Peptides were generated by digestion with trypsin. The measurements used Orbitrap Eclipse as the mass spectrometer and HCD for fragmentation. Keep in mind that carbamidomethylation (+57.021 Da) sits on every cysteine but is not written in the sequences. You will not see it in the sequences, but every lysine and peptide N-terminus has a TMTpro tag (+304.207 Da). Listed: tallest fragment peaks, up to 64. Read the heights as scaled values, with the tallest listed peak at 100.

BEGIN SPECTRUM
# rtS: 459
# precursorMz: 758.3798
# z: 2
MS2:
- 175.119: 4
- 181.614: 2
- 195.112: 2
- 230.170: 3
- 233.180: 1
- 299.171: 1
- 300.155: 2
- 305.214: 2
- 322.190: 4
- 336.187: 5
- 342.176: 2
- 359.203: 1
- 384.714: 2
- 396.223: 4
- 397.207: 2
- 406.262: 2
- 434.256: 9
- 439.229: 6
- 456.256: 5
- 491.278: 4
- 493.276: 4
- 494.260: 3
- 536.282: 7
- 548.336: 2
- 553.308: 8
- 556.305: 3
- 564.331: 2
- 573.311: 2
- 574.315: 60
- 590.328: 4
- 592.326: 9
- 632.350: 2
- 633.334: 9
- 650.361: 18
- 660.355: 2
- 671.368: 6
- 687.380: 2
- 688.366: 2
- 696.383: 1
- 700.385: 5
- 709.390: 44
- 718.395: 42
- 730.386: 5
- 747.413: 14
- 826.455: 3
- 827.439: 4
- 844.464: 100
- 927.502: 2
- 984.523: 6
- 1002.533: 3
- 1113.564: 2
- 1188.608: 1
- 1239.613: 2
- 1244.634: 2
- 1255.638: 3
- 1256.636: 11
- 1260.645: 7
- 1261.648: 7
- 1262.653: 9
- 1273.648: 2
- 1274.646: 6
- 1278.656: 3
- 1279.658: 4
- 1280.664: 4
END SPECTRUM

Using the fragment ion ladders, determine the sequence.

The 2+ precursor ion, m/z 758.3798, has neutral mass 1514.745 Da.

y series, reading in from the C-terminus, initial value water plus a proton (19.018):
y1 175.119: +156.101 = R
y3 359.203: +184.084 = a gap, perhaps P + S
y4 456.256: +97.053 = P
y5 553.308: +97.052 = P
y6 650.361: +97.053 = P
y7 747.413: +97.052 = P
y8 844.464: +97.051 = P
The last y ion falls 671.29 short of MH+, which corresponds to a gap, not read here

b ladder from the N-terminus, baseline proton = 1.007:
b1 434.256: +433.249 = E with the terminal +304.21
b2 491.278: +57.022 = G

The complement of y 844.464 lies 181.02 from b 491.278: T(+79.97)

These singly charged ions give only part of the sequence: EGT[+79.9663]PPPPP(184.084 Da)R.

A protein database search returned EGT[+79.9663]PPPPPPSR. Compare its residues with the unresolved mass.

184.084 Da is PS, whose residues add up to 184.085.
Whole peptide: calculated 1514.745 Da, measured 1514.745.

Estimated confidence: almost certain
Peak labels: y8 = 844.464, b3-H3PO4 = 574.315, precursor-H3PO4²⁺ = 709.390, y6 = 650.361, y7 = 747.413, y6-NH3 = 633.334, b1 = 434.256, y5 = 553.308, y5-NH3 = 536.282, y4-NH3 = 439.229, b4-H3PO4 = 671.368, y10-H3PO4 = 984.523, y4 = 456.256, y7-NH3 = 730.386, y8-NH3 = 827.439, b2 = 491.278, y1 = 175.119, y8-H2O = 826.455, y9-H3PO4 = 927.502, a1 = 406.262, intact tag = 305.214, int PP = 195.112, y3-NH3 = 342.176, y6-H2O = 632.350, y3 = 359.203